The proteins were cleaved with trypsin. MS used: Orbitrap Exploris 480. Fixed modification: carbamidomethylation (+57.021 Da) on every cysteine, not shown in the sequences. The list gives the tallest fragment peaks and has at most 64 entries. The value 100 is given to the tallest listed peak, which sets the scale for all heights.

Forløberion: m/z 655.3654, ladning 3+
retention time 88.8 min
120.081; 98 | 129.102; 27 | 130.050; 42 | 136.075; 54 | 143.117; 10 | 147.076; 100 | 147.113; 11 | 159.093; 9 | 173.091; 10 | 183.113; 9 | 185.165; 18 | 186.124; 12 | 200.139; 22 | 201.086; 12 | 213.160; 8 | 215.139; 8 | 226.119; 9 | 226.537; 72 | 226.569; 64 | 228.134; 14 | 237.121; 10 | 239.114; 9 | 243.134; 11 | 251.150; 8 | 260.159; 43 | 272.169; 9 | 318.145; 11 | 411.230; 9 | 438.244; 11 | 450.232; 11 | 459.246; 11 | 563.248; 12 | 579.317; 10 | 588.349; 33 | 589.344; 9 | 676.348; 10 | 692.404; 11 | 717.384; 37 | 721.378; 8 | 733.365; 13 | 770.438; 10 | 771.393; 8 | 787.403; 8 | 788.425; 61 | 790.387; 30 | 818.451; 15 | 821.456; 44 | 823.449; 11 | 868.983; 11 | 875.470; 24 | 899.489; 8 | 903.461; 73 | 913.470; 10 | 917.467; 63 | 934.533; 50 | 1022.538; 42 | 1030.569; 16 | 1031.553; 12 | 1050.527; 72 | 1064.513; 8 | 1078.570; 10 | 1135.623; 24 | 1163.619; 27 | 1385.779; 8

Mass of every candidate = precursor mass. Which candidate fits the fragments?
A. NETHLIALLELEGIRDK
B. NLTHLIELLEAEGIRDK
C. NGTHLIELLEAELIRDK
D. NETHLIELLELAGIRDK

B
The matched b and y ions number 3 for A, 16 for B, 2 for C and 3 for D.

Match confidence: 99%
Ions assigned: 129.102 is y1-H2O | 147.113 is y1 | 200.139 is a2 | 228.134 is b2 | 411.230 is b7++ | 450.232 is y8-H2O++ | 459.246 is y8++ | 579.317 is b5 | 588.349 is y5 | 692.404 is b6 | 717.384 is y6 | 771.393 is y7-NH3 | 788.425 is y7 | 818.451 is y14++ | 821.456 is b7 | 868.983 is y15++ | 917.467 is y8 | 934.533 is b8 | 1030.569 is y9 | 1385.779 is y12